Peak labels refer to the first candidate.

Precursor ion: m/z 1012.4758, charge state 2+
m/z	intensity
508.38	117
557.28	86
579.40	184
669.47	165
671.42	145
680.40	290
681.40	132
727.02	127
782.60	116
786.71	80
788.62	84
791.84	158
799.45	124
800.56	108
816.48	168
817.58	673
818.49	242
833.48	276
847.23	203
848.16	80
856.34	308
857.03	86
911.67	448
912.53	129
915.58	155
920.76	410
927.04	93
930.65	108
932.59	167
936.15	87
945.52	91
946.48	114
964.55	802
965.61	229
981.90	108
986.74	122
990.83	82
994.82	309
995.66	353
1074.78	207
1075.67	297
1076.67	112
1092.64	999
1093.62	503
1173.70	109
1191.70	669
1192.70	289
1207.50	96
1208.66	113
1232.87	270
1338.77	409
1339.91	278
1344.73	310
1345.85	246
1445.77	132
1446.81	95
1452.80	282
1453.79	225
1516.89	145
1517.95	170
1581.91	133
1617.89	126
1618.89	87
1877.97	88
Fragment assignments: {"508.38": "y4", "579.40": "y5", "680.40": "y6", "817.58": "y7", "964.55": "y8", "1092.64": "y9", "1191.70": "y10", "1338.77": "y11", "1452.80": "y12", "727.02": "y12++", "1581.91": "y13", "856.34": "y14++", "920.76": "y15++", "833.48": "b7", "932.59": "b8", "1344.73": "b11", "1445.77": "b12", "1516.89": "b13", "1617.89": "b14", "1877.97": "b16", "799.45": "y7-H2O", "1173.70": "y10-H2O", "782.60": "y13-H2O++", "911.67": "y15-H2O++", "669.47": "b6-NH3", "816.48": "b7-NH3", "915.58": "b8-NH3", "681.40": "y6 M+1", "818.49": "y7 M+1", "965.61": "y8 M+1", "1093.62": "y9 M+1", "1192.70": "y10 M+1", "1339.91": "y11 M+1", "1345.85": "b11 M+1", "1446.81": "b12 M+1", "1453.79": "y12 M+1", "1517.95": "b13 M+1", "1618.89": "b14 M+1"}
Peptide: ALEEENFVQFHTATMEK
Probability: 99%
Mods: none; Calculated monoisotopic mass: 2022.9357 Da; Precursor error: +0.7 ppm; Bond coverage: 14 of 16; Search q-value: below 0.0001; Neutral mass: 2022.937 Da

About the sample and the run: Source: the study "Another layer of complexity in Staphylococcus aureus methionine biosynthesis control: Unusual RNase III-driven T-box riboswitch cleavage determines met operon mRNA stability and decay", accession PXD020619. Organism(s): Staphylococcus aureus subsp. aureus str. Newman. Enzyme: trypsin. Fragmentation by CID. Fragment masses are of low resolution, good to about 0.5 m/z.